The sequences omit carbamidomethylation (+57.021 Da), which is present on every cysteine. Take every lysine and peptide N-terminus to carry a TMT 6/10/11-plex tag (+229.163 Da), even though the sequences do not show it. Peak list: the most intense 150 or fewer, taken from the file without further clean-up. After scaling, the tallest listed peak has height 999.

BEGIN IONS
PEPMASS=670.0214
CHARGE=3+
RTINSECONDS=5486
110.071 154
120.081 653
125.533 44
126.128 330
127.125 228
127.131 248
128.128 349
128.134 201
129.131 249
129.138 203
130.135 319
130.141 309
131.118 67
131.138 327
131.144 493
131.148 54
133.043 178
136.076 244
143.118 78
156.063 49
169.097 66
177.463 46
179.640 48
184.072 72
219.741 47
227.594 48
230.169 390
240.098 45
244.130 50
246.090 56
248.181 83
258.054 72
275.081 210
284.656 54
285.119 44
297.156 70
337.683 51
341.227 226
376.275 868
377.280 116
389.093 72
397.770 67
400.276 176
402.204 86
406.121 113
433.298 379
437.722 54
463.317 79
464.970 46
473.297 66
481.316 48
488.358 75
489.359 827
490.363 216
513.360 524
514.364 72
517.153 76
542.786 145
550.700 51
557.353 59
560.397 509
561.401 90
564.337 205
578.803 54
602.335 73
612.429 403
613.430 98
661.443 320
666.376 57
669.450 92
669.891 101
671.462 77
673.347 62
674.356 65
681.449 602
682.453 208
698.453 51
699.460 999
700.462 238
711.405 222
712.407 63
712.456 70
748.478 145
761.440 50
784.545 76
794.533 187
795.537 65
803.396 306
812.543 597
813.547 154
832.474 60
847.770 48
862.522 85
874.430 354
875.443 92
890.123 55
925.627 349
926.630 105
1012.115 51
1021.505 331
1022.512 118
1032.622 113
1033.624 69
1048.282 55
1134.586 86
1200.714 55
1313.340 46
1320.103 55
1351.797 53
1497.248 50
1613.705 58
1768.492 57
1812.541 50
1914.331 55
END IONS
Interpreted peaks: y(1)+ +K 376.275, y(2)+ +G 433.298, y(3)+ +M 564.337, y(4)+ +F 711.405, b(4)+ 674.356, b(5)+ +E 803.396, b(6)+ +A 874.430, b(7)+ +F 1021.505, b(8)+ +L 1134.586, F immonium 120.081, Y immonium 136.076, tag ion 230.169, tag reporter 126.128, tag reporter 127.125, tag reporter 127.131, tag reporter 128.128, tag reporter 128.134, tag reporter 129.131, tag reporter 129.138, tag reporter 130.135, tag reporter 130.141, tag reporter 131.138, tag reporter 131.144, tag reporter 131.148, y(1)+ isotope 377.280, y(4)+ isotope 712.407, b(7)+ isotope 1022.512
Likeliest peptide: SDLEEAFLYFMGK (99%)
Mods: only the fixed ones | Protein match: ADP-dependent glucokinase (Adpgk, Q8VDL4) | Residues: 113-125 | Species: Mus musculus | Neutral mass: 2007.042 Da | Stretches of unproven order: S1-E4

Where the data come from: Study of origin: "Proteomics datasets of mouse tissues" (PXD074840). The sample material stems from Mus musculus. Tissue lysis in RIPA, acetone precipitation, trypsin digestion, TMT11plex labelling, ZIC-HILIC glycopeptide enrichment; Vanquish Neo nanoLC, Orbitrap Exploris 240, DDA stepped HCD. The sample: strain: C57BL/6N; sex: male and female mixed in TMT set. Peptides were produced with trypsin as the protease. Instrument: Orbitrap Exploris 240; fragmentation: HCD.